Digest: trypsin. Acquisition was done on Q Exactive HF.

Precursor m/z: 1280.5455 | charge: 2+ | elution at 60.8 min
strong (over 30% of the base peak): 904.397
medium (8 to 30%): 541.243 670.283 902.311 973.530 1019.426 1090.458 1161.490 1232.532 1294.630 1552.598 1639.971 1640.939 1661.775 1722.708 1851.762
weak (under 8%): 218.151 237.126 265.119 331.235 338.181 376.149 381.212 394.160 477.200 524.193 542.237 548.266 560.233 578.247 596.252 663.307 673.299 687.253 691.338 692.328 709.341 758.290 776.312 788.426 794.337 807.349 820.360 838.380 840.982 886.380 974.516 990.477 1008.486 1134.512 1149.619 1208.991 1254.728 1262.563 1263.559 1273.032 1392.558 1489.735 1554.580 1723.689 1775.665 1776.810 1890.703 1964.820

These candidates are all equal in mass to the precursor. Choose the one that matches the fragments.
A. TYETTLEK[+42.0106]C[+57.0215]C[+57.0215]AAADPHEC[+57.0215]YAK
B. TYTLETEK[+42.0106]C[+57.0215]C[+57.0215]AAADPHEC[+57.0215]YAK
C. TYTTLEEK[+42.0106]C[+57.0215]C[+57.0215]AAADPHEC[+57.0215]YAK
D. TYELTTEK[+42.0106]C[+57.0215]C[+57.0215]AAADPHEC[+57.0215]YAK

A - TYETTLEK[+42.0106]C[+57.0215]C[+57.0215]AAADPHEC[+57.0215]YAK. In terms of matched b and y ions, the counts are 21 for A, 18 for B, 18 for C and 19 for D.

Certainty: 90%
Peak annotations: y7 (904.397) | y13 (1552.598) | y8 (1019.426) | y4 (541.243) | y14 (1722.708) | y10 (1161.490) | y11 (1232.532) | y9 (1090.458) | y5 (670.283) | y15 (1851.762) | y12 (1392.558) | internal PHEC[+57.0215]YA (758.290) | a2 (237.126) | b2 (265.119) | b3 (394.160) | b5-H2O (578.247) | b6-H2O (691.338) | y6 (807.349) | y7-H2O (886.380) | b8-H2O (990.477) | internal PHEC[+57.0215]Y (687.253) | y3 (381.212) | y16 (1964.820) | b4-H2O (477.200) | b8 (1008.486) | b5 (596.252) | b7-H2O (820.360) | b6 (709.341) | b3-H2O (376.149) | y2 (218.151) | b7 (838.380) | internal PHEC[+57.0215] (524.193)